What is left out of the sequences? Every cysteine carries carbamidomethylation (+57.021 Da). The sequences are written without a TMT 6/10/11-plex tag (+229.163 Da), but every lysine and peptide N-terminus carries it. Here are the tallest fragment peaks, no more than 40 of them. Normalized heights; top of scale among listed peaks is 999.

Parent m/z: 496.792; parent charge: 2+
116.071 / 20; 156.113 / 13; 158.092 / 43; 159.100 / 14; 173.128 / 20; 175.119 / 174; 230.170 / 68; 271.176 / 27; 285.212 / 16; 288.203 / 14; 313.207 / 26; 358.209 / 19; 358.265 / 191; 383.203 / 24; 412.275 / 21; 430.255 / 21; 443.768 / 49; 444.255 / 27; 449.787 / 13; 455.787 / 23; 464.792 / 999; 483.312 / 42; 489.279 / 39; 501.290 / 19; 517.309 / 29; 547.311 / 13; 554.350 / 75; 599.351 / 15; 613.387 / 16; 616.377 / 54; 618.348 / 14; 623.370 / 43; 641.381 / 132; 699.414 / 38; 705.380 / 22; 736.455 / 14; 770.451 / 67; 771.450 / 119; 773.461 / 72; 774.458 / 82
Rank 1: M[Oxidation]VAASIR (99%)
Modifications: oxidation on M1
Formula: C39[13C]4H78N11[15N]O12S
Calculated monoisotopic mass: 991.5687 Da
Explained intensity: 65%
Bond coverage: 6 of 6
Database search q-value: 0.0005
Protein match: Bleomycin hydrolase (Blmh, P70645)
Residues: 311-317
Observed mass: 991.569 Da
Order taken from the database: none
Marked peaks:
464.79,precursor-CH4SO++
175.12,y1+
641.38,b5-CH4SO+
554.35,b4-CH4SO+
230.17,tag ion
616.38,y6+
158.09,y1-NH3+
483.31,b3-CH4SO+
517.31,y5+
271.18,y2-NH3+
705.38,b5+
412.28,b2-CH4SO+
358.21,y3-NH3+
599.35,y6-NH3+
288.20,y2+
618.35,b4+
547.31,b3+

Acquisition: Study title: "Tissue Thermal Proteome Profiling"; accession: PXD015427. Organism: Rattus norvegicus. The proteins underwent trypsin digestion. Fragmentation was carried out by HCD, with Q Exactive as the instrument.